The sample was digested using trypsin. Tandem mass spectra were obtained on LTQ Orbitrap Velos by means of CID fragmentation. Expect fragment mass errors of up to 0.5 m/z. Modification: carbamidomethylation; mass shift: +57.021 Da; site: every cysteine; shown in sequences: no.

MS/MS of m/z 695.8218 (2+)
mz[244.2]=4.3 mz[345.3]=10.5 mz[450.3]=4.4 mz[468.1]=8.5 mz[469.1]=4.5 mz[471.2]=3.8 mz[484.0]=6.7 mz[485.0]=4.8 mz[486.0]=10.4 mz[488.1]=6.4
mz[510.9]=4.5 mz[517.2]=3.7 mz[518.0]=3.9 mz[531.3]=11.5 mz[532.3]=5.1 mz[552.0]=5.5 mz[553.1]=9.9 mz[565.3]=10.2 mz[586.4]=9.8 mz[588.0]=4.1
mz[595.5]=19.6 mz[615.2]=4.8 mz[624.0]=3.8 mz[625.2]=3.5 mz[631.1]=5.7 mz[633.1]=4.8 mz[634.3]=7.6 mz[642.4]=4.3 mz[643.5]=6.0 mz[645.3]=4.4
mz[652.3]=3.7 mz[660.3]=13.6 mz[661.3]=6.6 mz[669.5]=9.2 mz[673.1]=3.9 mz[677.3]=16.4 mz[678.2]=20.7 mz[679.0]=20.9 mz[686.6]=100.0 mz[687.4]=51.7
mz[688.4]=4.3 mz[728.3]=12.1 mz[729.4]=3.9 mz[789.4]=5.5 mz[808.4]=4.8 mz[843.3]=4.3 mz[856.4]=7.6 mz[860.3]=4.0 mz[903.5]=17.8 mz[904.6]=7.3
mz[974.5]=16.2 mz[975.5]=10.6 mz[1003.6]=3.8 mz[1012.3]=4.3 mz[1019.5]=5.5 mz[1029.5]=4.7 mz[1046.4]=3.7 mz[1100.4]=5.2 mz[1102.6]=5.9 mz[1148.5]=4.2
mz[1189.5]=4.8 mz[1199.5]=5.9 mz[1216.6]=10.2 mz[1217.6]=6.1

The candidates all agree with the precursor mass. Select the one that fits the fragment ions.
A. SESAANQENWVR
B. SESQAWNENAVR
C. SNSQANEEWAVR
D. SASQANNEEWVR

C
Matched ions (b and y): 4 for A, 5 for B, 15 for C and 3 for D.

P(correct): 99%
Fragment matches:
y3: 345.3
b5-NH3: 471.2
y4: 531.3
y4+i: 532.3
y9²⁺: 552.0
y10-H2O²⁺: 586.4
y10²⁺: 595.5
y5-H2O: 642.4
y5: 660.3
y5+i: 661.3
precursor-H2O²⁺: 686.6
y6: 789.4
b8-NH3: 843.3
b8: 860.3
y7: 903.5
y7+i: 904.6
y8: 974.5
y8+i: 975.5
b9: 1046.4
b10-NH3: 1100.4
y9: 1102.6
y10: 1189.5
b11-NH3: 1199.5
b11: 1216.6
b11+i: 1217.6